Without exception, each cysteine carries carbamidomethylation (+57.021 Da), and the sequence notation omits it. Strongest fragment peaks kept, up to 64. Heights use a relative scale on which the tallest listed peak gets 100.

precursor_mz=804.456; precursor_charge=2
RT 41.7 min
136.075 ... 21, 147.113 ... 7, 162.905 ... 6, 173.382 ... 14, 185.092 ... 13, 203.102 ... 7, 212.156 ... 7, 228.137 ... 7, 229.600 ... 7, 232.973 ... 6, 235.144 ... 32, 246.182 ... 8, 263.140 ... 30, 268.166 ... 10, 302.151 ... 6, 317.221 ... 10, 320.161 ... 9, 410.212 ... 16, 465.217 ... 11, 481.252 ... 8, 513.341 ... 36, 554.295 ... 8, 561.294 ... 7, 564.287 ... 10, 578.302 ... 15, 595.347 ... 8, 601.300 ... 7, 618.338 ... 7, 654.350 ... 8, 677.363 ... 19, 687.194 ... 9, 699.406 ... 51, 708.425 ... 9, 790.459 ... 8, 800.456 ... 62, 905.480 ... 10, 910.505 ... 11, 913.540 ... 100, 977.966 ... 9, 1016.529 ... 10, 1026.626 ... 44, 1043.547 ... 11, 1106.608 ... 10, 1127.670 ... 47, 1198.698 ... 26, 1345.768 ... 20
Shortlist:
* VYFATLLTGEPVAVK | 99%
PTMs: none
Theoretical neutral mass: 1606.8970 Da
Share of listed intensity explained: 73%
Cleavages seen: 11 of 14
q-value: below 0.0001
Organism: Ferrimicrobium acidiphilum
Observed mass: 1606.897 Da
Stretches of unproven order: V1-Y2, G9-E10, P11-V12
Matched peaks: y1 (147.11), y2 (246.18), y3 (317.22), y5 (513.34), y7 (699.41), y8 (800.46), y9 (913.54), y10 (1026.63), y11 (1127.67), y12 (1198.70), y13 (1345.77), b2 (263.14), b3 (410.21), b4 (481.25), b5-18 (564.29), b6-18 (677.36), b7-18 (790.46), a2 (235.14), internal PVA (268.17), internal FAT-18 (302.15), internal FAT (320.16), Y immonium (136.08)

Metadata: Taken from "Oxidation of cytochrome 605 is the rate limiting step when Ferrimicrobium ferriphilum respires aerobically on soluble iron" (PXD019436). The sample was taken from Ferrimicrobium acidiphilum DSM 19497. Recorded for this sample: strain: DSM 19497; material: cells. Digestion was done with trypsin. Run on Orbitrap Fusion, fragmented with HCD.